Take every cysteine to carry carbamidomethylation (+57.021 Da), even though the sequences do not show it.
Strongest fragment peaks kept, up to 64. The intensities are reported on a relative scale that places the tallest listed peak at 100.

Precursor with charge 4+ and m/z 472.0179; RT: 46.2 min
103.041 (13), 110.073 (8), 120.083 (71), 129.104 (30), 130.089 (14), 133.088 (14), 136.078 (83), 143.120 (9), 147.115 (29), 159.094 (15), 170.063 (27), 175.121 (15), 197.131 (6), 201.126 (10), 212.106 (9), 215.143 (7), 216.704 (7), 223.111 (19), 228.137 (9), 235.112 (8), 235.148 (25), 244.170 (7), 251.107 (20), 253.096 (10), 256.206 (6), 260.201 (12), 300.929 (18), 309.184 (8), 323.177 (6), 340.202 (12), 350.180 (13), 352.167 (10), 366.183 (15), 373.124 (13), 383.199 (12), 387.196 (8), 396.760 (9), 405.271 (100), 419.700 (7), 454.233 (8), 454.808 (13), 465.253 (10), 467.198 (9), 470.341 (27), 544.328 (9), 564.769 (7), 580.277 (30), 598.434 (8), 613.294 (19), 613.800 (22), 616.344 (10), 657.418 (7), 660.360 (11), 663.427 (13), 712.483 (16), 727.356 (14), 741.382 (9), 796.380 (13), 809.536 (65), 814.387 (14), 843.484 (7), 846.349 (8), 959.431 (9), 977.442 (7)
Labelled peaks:
y1 147.115
y2 260.201
y4 470.341
y5 598.434
y6 712.483
y7 809.536
y7²⁺ 405.271
y8²⁺ 454.808
b3 366.183
b4 465.253
b5 580.277
b6 727.356
b7 814.387
b8 977.442
y1-H2O 129.104
y1-NH3 130.089
y7-NH3²⁺ 396.760
b7-H2O 796.380
b8-H2O 959.431
a2 201.126
VP internal 197.131
PN internal 212.106
SY-CO internal 223.111
FS internal 235.112
SY internal 251.107
DH internal 253.096
PNK internal 340.202
DHV internal 352.167
DHVD internal 467.198
PNKPIL internal 663.427
imm H 110.073
imm F 120.083
imm Y 136.078
Best candidate: LDHVDFSYVPNKPILK
Reliability: 0.99
PTMs: none | Precursor mass error: +14.8 ppm | Matched intensity: 67% | Bonds covered: 12 of 15 | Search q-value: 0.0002 | Observed mass: 1884.042 Da | Order not shown by the fragments: L1-H3, P13-I14

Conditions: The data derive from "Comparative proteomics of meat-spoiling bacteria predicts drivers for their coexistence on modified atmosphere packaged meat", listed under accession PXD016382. Sample details: material: bacterial cells; medium: meat simulation medium; time: exponential growth phase. Protein digestion was performed with trypsin. Peptides were fragmented with HCD and the spectra were recorded on Q Exactive HF-X.